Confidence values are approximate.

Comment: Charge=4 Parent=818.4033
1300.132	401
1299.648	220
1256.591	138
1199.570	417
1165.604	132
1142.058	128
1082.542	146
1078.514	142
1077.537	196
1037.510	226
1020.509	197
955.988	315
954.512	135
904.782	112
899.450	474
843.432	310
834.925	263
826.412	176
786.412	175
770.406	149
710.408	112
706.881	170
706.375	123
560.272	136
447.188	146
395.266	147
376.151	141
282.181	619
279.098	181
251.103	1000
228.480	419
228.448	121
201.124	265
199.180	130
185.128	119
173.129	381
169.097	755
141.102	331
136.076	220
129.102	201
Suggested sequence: unassigned

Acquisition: The sample was sourced from Homo sapiens. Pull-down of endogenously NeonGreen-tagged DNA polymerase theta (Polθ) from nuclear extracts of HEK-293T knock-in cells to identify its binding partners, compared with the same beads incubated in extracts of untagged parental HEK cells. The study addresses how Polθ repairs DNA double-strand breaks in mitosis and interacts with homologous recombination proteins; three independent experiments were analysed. The sample: strain: HEK-293T; material: nuclear extract; extract: mNeonGreen-Trap immunoprecipitation. The digesting enzyme was trypsin. For these measurements the instrument was Orbitrap Exploris 480 and fragmentation was done by HCD.